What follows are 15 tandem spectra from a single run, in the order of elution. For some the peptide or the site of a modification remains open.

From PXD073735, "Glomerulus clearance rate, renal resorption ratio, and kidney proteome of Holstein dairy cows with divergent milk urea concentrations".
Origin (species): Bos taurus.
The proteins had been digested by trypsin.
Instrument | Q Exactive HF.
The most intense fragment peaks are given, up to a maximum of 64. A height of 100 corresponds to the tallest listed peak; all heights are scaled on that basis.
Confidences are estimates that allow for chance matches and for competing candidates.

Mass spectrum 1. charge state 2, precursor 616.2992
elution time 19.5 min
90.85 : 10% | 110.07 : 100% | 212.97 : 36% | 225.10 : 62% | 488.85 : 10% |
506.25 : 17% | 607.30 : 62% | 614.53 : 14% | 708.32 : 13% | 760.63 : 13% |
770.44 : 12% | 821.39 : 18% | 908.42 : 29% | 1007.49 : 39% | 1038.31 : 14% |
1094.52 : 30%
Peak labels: 110.07 = H immonium, 225.10 = b(2), 506.25 = y(4), 607.30 = precursor-H2O++, 821.39 = y(7), 908.42 = y(8), 1007.49 = y(9), 1094.52 = y(10)
Peptide matches:
1. HSVSLSDTETR	very high, 99%
Mass error: -0.2 ppm | Backbone bonds with an ion: 5 of 10 | Neutral mass: 1230.584 Da

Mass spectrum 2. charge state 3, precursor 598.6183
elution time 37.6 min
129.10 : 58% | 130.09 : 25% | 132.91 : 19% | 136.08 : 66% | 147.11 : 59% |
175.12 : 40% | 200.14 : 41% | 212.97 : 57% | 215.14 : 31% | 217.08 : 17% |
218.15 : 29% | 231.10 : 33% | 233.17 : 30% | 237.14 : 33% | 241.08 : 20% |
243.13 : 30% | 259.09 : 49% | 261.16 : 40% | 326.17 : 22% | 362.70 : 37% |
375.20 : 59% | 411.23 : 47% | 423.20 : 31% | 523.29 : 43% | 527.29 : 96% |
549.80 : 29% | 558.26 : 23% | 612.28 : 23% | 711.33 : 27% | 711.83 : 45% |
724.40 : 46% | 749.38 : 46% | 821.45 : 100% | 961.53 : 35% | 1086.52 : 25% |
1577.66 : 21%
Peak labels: 129.10 = y(1)-H2O, 130.09 = y(1)-NH3, 136.08 = Y immonium, 147.11 = y(1), 200.14 = y(2)-H2O, 218.15 = y(2), 231.10 = a(2), 241.08 = b(2)-H2O, 259.09 = b(2), 375.20 = y(7)++, 423.20 = internal PTHS, 523.29 = y(5), 612.28 = y(11)++, 711.33 = y(13)++, 711.83 = y(13)++ isotope, 749.38 = y(7), 1086.52 = y(10)
Peptide matches:
1. EEIPTHSYSPEAAYAK selected as M+1	very high, 99%
Backbone bonds with an ion: 8 of 15 | Neutral mass: 1792.833 Da (M+1 peak)

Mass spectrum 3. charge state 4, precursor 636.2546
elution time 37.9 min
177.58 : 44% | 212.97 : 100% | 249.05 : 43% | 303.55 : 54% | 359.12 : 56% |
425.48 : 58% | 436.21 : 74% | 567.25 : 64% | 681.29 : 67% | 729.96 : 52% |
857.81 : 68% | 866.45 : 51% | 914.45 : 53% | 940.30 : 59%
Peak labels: 436.21 = y(4), 567.25 = y(5), 681.29 = y(6)
Peptide matches:
1. GPPSHGGHMDDGGYSM[Oxidation]NFNMSSSR selected as M+1	very low, 30%
2. GPPSHGGHM[Oxidation]DDGGYSMNFNMSSSR selected as M+1	very low, 25%
These differ only in where the modification sits.
Neutral mass: 2540.989 Da (M+1 peak)

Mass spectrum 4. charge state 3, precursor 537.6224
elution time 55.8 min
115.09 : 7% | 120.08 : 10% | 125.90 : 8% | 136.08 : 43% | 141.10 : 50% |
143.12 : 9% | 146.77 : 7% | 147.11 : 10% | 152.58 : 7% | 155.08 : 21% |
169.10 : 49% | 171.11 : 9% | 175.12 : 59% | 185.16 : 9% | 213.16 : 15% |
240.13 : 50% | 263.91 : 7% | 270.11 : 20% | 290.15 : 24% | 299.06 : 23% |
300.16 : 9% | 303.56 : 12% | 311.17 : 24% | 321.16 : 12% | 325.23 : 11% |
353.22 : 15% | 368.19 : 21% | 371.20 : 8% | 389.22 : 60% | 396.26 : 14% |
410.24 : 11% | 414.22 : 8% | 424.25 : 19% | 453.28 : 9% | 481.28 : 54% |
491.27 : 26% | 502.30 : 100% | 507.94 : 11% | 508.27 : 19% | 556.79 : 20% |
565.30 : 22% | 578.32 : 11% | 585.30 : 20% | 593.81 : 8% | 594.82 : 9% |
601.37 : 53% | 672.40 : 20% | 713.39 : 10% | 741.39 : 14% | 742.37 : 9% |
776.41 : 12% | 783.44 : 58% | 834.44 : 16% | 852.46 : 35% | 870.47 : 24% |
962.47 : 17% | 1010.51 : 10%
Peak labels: 136.08 = Y immonium, 141.10 = a(2), 143.12 = internal IG-CO, 155.08 = internal GP, 169.10 = b(2), 171.11 = internal IG, 175.12 = y(1), 185.16 = internal VL-CO, 213.16 = internal VL, 240.13 = b(3), 270.11 = internal SQ[Ammonia-loss]A, 290.15 = y(2), 311.17 = b(4), 353.22 = internal PAAI, 389.22 = y(3), 410.24 = internal PAAIG, 424.25 = b(5), 453.28 = a(6), 481.28 = b(6), 502.30 = y(4), 508.27 = y(9)-H2O++, 556.79 = y(10)-H2O++, 578.32 = b(7), 585.30 = y(11)-H2O++, 601.37 = y(5), 672.40 = y(6), 741.39 = b(8), 783.44 = y(7), 852.46 = y(8)-H2O, 870.47 = y(8), 1010.51 = b(11)
Peptide matches:
1. APAAIGPYSQ[Ammonia-loss]AVLVDR	moderate, 75%
Neutral mass: 1609.845 Da

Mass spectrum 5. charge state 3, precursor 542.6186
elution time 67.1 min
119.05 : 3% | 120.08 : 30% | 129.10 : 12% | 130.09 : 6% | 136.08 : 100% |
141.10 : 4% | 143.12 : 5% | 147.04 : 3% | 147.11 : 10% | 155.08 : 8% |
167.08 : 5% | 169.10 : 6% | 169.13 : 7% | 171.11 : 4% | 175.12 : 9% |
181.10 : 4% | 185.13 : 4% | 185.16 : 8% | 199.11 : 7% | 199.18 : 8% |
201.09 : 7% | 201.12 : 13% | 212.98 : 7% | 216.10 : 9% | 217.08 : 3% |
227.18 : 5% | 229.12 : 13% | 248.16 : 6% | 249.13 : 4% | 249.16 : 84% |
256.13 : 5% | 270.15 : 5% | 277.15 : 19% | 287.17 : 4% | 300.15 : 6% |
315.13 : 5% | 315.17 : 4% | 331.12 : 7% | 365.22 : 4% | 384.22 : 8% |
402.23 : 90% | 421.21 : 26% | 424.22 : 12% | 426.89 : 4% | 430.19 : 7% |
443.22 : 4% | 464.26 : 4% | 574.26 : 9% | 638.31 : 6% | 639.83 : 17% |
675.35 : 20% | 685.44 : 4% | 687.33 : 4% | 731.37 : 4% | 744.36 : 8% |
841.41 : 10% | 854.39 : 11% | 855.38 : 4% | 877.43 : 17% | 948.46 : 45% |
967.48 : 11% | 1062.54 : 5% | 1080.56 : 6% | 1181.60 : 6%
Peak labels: 129.10 = y(1)-H2O, 130.09 = y(1)-NH3, 136.08 = Y immonium, 141.10 = internal AP-CO, 147.11 = y(1), 155.08 = internal PG, 169.10 = internal AP, 171.11 = internal PT-CO, 181.10 = internal PT-H2O, 185.13 = internal IA, 199.11 = internal PT, 199.18 = internal IL-CO, 217.08 = internal TD, 227.18 = internal IL, 248.16 = y(2), 249.16 = a(2), 256.13 = internal PGT, 270.15 = internal APT, 277.15 = b(2), 287.17 = y(3)-H2O, 384.22 = y(4)-H2O, 402.23 = y(4), 426.89 = y(12)+++, 638.31 = y(6), 639.83 = y(12)++, 675.35 = y(13)++, 854.39 = y(8), 967.48 = y(9), 1062.54 = y(10)-H2O, 1080.56 = y(10), 1181.60 = y(11)
Peptide matches:
1. YIAPTILTDVDPGTK + a sodium ion in place of a proton (+21.982 Da) (site open)	high, 90%
Neutral mass: 1624.834 Da

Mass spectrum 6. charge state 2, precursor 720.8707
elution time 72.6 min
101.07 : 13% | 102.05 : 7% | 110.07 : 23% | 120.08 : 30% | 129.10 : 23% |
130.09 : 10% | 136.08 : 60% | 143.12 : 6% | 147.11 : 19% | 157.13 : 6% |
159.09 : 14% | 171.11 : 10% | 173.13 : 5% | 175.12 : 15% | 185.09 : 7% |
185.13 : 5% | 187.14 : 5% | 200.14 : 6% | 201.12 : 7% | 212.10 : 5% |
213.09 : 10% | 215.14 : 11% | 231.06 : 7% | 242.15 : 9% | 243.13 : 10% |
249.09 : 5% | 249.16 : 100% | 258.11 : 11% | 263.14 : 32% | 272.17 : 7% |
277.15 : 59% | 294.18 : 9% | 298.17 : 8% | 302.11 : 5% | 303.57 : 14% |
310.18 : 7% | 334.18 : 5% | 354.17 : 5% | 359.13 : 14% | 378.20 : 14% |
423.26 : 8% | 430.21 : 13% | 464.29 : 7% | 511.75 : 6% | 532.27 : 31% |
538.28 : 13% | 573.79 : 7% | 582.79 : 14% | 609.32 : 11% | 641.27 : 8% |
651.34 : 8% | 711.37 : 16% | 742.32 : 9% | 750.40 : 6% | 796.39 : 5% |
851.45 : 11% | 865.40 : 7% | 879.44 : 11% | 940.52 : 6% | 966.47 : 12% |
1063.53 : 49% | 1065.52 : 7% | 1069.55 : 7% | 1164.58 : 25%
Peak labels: 102.05 = E immonium, 129.10 = y(1)-H2O, 130.09 = y(1)-NH3, 136.08 = Y immonium, 147.11 = y(1), 157.13 = internal LA-CO, 185.09 = internal PD-CO, 185.13 = internal LA, 187.14 = internal IT-CO, 213.09 = internal PD, 215.14 = internal IT, 243.13 = internal EL, 249.16 = a(2), 277.15 = b(2), 310.18 = y(2), 378.20 = b(3), 423.26 = y(3), 532.27 = y(9)++, 538.28 = y(4), 573.79 = y(10)-H2O++, 582.79 = y(10)++, 609.32 = y(5), 641.27 = internal PDELAN[Deamidated], 851.45 = y(7), 966.47 = y(8), 1063.53 = y(9), 1164.58 = y(10)
Peptide matches:
1. YITPDELAN[Deamidated]LYK	very high, 99%
Mass error: +5.9 ppm | Backbone bonds with an ion: 9 of 11 | Neutral mass: 1439.727 Da

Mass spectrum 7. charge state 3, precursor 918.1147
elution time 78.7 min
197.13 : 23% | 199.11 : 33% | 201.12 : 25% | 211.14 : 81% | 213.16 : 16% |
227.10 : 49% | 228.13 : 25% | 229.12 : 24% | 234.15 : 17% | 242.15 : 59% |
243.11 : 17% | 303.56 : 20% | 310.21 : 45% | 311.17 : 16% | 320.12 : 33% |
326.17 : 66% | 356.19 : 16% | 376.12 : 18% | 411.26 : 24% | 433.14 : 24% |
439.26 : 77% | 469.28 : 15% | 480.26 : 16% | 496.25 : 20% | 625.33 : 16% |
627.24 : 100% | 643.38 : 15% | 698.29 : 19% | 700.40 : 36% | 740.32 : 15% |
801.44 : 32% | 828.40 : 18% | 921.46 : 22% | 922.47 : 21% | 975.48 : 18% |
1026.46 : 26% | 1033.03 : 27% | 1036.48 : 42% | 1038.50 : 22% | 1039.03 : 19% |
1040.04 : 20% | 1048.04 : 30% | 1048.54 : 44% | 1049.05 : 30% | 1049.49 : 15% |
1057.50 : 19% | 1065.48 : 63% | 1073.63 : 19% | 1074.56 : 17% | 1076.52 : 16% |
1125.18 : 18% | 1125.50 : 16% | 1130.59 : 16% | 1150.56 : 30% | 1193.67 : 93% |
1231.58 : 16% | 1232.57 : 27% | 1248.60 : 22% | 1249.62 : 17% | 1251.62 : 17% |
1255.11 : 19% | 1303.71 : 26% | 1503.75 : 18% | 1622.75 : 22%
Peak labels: 201.12 = y(4)-NH3++, 234.15 = y(2), 643.38 = y(6), 698.29 = b(7)-NH3, 700.40 = y(7), 801.44 = y(8), 828.40 = b(8), 975.48 = b(9), 1057.50 = b(10)-NH3, 1074.56 = b(10), 1130.59 = y(11)
Peptide matches:
1. QGAAC[Propionamide]NVLFVN[Deamidated]SVDMESLTGPQAISK selected as M+1	moderate, 75%
2. QGAAC[Propionamide]NVLFVNSVDMESLTGPQAISK selected as M+2	very low, 10%
The extra dalton could be deamidation or an isotope peak.
Neutral mass: 2751.322 Da (M+1 peak)

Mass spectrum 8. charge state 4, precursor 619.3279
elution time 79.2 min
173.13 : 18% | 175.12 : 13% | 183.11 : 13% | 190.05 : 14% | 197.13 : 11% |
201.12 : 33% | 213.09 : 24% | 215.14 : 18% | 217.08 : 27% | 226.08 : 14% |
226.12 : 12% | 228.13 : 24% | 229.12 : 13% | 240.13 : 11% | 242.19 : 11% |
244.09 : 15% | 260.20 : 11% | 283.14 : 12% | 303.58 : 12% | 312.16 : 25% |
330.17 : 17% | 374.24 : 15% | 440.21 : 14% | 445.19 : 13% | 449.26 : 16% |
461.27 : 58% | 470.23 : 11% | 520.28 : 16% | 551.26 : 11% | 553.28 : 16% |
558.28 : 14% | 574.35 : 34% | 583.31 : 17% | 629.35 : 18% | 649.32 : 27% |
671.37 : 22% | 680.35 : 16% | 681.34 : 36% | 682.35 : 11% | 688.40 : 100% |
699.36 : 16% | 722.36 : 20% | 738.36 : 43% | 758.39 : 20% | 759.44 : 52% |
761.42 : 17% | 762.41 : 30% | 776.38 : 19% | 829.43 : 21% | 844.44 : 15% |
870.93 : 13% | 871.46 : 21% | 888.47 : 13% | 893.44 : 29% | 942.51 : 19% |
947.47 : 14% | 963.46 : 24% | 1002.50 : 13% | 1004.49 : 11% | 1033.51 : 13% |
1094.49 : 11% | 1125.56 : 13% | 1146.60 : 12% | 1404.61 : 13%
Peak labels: 173.13 = a(2), 183.11 = b(2)-H2O, 201.12 = b(2), 213.09 = internal PD, 217.08 = internal SE, 226.08 = internal NE-H2O, 228.13 = internal LN, 229.12 = internal LD, 242.19 = y(2)-H2O, 244.09 = internal NE, 260.20 = y(2), 312.16 = b(3)-H2O, 330.17 = b(3), 374.24 = y(3), 445.19 = internal SELD, 461.27 = y(4), 470.23 = internal KEPD, 558.28 = b(5), 574.35 = y(5), 671.37 = y(6)-NH3, 688.40 = y(6), 758.39 = y(20)+++, 759.44 = y(7), 776.38 = b(7), 871.46 = b(8)-H2O, 888.47 = y(8), 893.44 = b(16)++, 1002.50 = y(9), 1146.60 = b(10)
Peptide matches:
1. ISELDAFLKEPDLNEANLSNLK selected as M+1	very high, 98%
Backbone bonds with an ion: 13 of 21 | Neutral mass: 2473.282 Da (M+1 peak)

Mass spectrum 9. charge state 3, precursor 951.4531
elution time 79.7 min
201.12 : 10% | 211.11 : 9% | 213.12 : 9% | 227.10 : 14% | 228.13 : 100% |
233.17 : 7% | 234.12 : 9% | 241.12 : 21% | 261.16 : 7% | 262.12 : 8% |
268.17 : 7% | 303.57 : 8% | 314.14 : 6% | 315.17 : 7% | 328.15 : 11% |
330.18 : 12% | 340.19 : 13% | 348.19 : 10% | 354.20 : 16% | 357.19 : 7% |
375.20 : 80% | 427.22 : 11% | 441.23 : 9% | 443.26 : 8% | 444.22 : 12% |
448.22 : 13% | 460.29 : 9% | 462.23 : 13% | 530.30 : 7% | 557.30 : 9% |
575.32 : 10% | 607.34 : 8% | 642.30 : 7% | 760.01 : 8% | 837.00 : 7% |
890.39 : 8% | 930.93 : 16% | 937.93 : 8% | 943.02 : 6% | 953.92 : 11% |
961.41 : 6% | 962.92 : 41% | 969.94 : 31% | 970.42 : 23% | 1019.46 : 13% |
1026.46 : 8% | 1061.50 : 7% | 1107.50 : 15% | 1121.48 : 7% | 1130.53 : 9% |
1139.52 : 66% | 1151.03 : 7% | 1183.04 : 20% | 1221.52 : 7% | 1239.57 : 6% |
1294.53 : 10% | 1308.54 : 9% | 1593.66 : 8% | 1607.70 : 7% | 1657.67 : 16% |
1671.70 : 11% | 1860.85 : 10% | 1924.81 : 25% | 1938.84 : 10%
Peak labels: 201.12 = internal LS, 211.11 = b(2)-NH3, 213.12 = internal PE[Methyl]-CO, 228.13 = b(2), 233.17 = internal FL-CO, 234.12 = internal NF-CO, 241.12 = internal PE[Methyl], 261.16 = internal FL, 262.12 = internal NF, 268.17 = internal PAV, 328.15 = internal SPE[Methyl], 330.18 = internal FLS-H2O, 348.19 = internal FLS, 354.20 = internal PE[Methyl]L, 357.19 = b(3)-H2O, 375.20 = b(3), 441.23 = internal LSPE[Methyl], 448.22 = y(4), 462.23 = internal NFLS, 557.30 = b(5)-H2O, 575.32 = b(5), 642.30 = y(6), 890.39 = y(8), 930.93 = y(18)-CH4SO++, 953.92 = y(18)-H2O++, 962.92 = y(18)++, 1019.46 = y(19)++, 1130.53 = y(21)-H2O++, 1139.52 = y(21)++, 1183.04 = y(22)++, 1239.57 = y(23)++, 1294.53 = y(12), 1657.67 = y(15), 1860.85 = y(18)-CH4SO, 1924.81 = y(18)
Peptide matches:
1. LNFLSPE[Methyl]LPAVSEFSTSETM[Oxidation]GHSADR	very low, 30%
2. LNFLSPELPAVSEFSTSE[Methyl]TM[Oxidation]GHSADR	very low, 5%
These differ only in where the modification sits.
Neutral mass: 2851.337 Da

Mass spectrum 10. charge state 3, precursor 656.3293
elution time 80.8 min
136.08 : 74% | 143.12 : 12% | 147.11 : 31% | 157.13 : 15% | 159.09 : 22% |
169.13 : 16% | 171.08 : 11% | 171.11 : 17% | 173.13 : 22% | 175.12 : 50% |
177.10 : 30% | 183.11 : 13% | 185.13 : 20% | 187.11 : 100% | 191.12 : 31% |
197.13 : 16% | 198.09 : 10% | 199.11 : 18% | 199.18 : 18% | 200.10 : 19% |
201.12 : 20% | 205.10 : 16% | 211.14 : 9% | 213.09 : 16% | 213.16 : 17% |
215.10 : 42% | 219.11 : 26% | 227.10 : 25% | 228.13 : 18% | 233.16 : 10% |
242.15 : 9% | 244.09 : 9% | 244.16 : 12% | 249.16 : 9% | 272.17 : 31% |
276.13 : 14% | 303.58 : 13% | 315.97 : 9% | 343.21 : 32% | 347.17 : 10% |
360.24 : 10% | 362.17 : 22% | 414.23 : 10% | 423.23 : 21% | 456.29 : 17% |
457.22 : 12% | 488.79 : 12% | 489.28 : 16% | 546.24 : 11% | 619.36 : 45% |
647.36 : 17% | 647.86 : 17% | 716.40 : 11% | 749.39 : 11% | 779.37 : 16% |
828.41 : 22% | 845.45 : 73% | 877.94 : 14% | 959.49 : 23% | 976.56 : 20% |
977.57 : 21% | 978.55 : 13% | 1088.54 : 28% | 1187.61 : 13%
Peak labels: 136.08 = Y immonium, 143.12 = internal AV-CO, 157.13 = internal LA-CO, 171.11 = internal AV, 175.12 = y(1), 177.10 = internal FG-CO, 185.13 = internal LA, 187.11 = a(2), 191.12 = internal FA-CO, 199.11 = internal PE-CO, 200.10 = internal GAA, 205.10 = internal FG, 215.10 = b(2), 219.11 = internal FA, 227.10 = internal PE, 242.15 = internal AAV, 244.09 = internal EN, 272.17 = y(2), 276.13 = internal AFG, 343.21 = y(3), 347.17 = internal AFGA, 362.17 = b(3), 414.23 = y(7)-H2O++, 423.23 = y(7)++, 456.29 = y(4), 619.36 = y(5), 779.37 = b(8), 845.45 = y(7), 959.49 = y(8), 1088.54 = y(9), 1187.61 = y(10)
Peptide matches:
1. DVFAFGAAVENPEYLAPR selected as M+1	very high, 99%
Backbone bonds with an ion: 11 of 17 | Neutral mass: 1965.966 Da (M+1 peak)

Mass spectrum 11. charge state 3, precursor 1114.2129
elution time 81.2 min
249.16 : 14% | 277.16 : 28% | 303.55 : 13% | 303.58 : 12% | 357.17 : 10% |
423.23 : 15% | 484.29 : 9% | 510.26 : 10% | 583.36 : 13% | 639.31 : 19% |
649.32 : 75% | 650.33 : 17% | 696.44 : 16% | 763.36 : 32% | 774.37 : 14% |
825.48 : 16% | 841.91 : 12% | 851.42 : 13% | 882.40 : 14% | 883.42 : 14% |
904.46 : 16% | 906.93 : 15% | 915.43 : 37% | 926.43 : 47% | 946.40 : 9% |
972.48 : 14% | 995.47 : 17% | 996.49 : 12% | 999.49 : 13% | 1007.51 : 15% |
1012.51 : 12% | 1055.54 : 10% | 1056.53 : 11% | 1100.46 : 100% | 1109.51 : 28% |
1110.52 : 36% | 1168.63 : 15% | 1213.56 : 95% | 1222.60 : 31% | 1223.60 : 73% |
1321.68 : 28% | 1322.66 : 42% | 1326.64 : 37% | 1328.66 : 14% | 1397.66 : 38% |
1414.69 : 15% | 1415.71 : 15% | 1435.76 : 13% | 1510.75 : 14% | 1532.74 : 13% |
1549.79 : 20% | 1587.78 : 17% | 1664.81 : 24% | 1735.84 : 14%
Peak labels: 357.17 = internal LEN, 423.23 = y(3), 484.29 = b(4), 583.36 = b(5), 649.32 = y(5), 650.33 = b(11)++, 696.44 = b(6), 763.36 = y(6), 825.48 = b(7), 841.91 = b(15)-H2O++, 906.93 = b(16)-NH3++, 915.43 = b(16)++, 926.43 = y(7), 1007.51 = b(18)++, 1055.54 = b(19)-NH3++, 1100.46 = y(8), 1168.63 = b(10), 1213.56 = y(9), 1326.64 = y(10), 1397.66 = y(11), 1414.69 = b(12), 1510.75 = y(12), 1532.74 = b(26)++, 1735.84 = y(14)-H2O
Peptide matches:
1. IRVDVLENQTMDTANELAILC[Propionamide]YNPEFEK selected as M+1	very high, 98%
Backbone bonds with an ion: 17 of 27 | Neutral mass: 3339.617 Da (M+1 peak)

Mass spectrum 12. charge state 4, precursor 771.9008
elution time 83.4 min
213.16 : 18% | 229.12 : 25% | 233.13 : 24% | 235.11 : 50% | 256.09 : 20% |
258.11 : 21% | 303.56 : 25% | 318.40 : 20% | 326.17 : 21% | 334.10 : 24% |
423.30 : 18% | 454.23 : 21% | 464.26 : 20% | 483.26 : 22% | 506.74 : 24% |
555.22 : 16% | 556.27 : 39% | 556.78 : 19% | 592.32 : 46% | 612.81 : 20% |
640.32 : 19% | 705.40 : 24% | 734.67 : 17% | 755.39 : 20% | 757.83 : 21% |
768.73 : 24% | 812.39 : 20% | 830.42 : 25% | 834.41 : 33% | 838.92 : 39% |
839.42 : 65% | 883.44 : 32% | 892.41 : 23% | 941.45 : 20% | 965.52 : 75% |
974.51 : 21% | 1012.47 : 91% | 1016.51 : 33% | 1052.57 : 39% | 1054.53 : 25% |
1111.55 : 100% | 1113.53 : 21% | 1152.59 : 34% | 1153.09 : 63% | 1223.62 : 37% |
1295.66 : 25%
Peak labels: 213.16 = internal VI, 229.12 = internal EV, 258.11 = internal EQ, 326.17 = internal PVE, 454.23 = internal PVEQ, 464.26 = y(3), 483.26 = y(7)++, 506.74 = b(9)++, 556.27 = b(10)++, 592.32 = y(4), 612.81 = b(11)++, 705.40 = y(5), 812.39 = b(7), 830.42 = y(14)-NH3++, 838.92 = y(14)++, 839.42 = y(14)++ isotope, 883.44 = b(8), 965.52 = y(7), 1012.47 = b(9), 1052.57 = y(8), 1111.55 = b(10), 1223.62 = y(10), 1295.66 = b(12)
Peptide matches:
1. SVHPYEVAEVIALPVEQGNSPYLQW[Trp->Kynurenin]VR	high, 85%
Mass error: +0.8 ppm | Backbone bonds with an ion: 13 of 26 | Neutral mass: 3083.574 Da

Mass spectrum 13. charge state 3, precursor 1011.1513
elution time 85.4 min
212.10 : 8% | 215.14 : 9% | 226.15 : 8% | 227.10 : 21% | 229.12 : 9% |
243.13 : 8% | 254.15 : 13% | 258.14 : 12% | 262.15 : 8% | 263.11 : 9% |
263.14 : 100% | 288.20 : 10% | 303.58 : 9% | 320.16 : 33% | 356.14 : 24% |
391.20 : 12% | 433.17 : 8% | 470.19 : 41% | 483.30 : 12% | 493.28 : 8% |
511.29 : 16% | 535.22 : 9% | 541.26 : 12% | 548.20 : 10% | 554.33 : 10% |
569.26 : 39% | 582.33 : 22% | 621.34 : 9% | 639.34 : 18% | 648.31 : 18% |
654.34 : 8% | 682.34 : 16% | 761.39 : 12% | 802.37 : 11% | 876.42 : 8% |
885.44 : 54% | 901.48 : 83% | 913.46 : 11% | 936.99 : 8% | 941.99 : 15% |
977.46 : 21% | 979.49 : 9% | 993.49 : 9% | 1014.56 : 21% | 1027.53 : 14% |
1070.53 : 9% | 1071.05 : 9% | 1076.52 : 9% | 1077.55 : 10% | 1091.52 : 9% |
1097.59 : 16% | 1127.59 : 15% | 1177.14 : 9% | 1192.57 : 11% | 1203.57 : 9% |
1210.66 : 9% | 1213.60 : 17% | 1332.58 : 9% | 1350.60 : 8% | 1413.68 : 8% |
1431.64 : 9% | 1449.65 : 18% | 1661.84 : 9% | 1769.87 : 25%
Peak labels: 254.15 = internal PGV, 258.14 = internal SGL, 263.14 = y(2), 320.16 = y(3), 356.14 = internal PEE, 391.20 = y(4), 470.19 = internal PEEN, 511.29 = internal PGVSGL, 535.22 = b(6), 569.26 = internal PEENV, 648.31 = b(7), 682.34 = internal PEENVL, 761.39 = b(8), 901.48 = y(10), 1014.56 = y(11), 1210.66 = y(13)-NH3, 1332.58 = b(13)-H2O, 1350.60 = b(13), 1431.64 = b(14)-H2O, 1449.65 = b(14)
Peptide matches:
1. ASSTGMIIMDDVEVPEENVLPGVSGLAGPF	high, 90%
Mass error: -8.1 ppm | Backbone bonds with an ion: 10 of 29 | Neutral mass: 3030.432 Da

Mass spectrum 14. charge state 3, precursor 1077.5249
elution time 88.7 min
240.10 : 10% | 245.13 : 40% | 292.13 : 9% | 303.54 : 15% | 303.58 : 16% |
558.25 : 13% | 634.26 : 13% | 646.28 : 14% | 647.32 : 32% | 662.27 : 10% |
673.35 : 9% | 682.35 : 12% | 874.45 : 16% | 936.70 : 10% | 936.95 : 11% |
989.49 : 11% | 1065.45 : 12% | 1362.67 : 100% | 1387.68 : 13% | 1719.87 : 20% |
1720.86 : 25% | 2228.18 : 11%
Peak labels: 240.10 = b(2)-H2O, 245.13 = internal PF, 647.32 = y(5), 874.45 = y(7), 989.49 = y(8), 1362.67 = y(11), 1719.87 = y(14), 1720.86 = y(14) isotope
Peptide matches:
1. EQSDFC[Propionamide]PWYIGLPFIPYLDNLPNFNR selected as M+1	low, 60%
Neutral mass: 3229.553 Da (M+1 peak)

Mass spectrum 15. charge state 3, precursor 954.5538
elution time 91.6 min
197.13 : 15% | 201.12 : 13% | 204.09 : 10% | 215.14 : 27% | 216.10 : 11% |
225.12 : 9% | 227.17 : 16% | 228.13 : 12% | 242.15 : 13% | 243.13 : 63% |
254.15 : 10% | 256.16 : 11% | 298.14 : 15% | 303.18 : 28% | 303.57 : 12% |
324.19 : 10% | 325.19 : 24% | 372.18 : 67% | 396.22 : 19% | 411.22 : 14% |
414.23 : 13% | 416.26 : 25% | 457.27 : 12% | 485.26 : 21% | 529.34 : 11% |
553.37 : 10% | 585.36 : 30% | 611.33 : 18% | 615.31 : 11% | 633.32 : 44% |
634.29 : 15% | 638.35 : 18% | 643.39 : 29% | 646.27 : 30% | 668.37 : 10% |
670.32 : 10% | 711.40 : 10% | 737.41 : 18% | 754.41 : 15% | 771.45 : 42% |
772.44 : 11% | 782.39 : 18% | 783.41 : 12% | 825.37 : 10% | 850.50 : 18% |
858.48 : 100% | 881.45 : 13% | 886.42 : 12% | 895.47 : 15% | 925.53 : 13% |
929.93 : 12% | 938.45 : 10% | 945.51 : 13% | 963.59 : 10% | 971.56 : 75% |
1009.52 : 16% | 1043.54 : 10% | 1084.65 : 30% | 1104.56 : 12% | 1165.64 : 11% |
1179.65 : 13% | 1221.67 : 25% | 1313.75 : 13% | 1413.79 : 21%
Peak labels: 201.12 = internal LS, 215.14 = a(2), 216.10 = internal SQ, 225.12 = b(2)-H2O, 227.17 = internal LL, 228.13 = internal NL, 242.15 = internal LQ, 243.13 = b(2), 298.14 = internal PAE, 303.18 = y(2), 372.18 = b(3), 411.22 = internal ELPA, 416.26 = y(3), 485.26 = b(4), 529.34 = y(4), 643.39 = y(5), 754.41 = y(6)-NH3, 771.45 = y(6), 782.39 = b(7), 858.48 = y(7), 895.47 = b(8), 971.56 = y(8), 1009.52 = b(10), 1084.65 = y(9), 1221.67 = b(12), 1413.79 = y(12)
Peptide matches:
1. LEELPAELGGLVLLTDLLLSQNLLQR selected as M+1	very high, 99%
Backbone bonds with an ion: 16 of 25 | Neutral mass: 2860.640 Da (M+1 peak)